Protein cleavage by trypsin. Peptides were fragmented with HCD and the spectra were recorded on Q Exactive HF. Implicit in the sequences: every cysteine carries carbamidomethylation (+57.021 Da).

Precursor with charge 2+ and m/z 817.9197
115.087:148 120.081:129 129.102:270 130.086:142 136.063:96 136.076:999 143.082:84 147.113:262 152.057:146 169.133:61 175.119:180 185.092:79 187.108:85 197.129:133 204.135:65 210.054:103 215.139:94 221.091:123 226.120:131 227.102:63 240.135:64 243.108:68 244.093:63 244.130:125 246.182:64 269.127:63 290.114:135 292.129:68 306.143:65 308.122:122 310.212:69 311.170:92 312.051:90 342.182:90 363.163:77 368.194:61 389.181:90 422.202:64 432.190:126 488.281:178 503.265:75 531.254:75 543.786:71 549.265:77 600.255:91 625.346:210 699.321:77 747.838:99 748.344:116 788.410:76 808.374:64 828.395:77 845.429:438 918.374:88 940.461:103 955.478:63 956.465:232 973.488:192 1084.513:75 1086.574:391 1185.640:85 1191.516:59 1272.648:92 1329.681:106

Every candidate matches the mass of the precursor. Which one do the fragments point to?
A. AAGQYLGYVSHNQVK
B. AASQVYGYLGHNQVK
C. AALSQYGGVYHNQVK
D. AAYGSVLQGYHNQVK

Option: D; peptide: AAYGSVLQGYHNQVK.

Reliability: almost certain, 99%
Peak assignments: 115.087 -> a2; 129.102 -> y1-H2O; 130.086 -> y1-NH3; 136.076 -> Y immonium; 143.082 -> b2; 147.113 -> y1; 187.108 -> int SV; 221.091 -> int YG; 226.120 -> int GSV-H2O; 243.108 -> int NQ; 244.130 -> int GSV; 246.182 -> y2; 290.114 -> int YGS-H2O; 292.129 -> int AYG; 306.143 -> b3; 308.122 -> int YGS; 363.163 -> b4; 432.190 -> b5-H2O; 488.281 -> y4; 531.254 -> b6-H2O; 543.786 -> y9(2+); 549.265 -> b6; 625.346 -> y5; 788.410 -> y6; 828.395 -> y7-NH3; 845.429 -> y7; 956.465 -> y8-NH3; 973.488 -> y8; 1086.574 -> y9; 1185.640 -> y10; 1272.648 -> y11; 1329.681 -> y12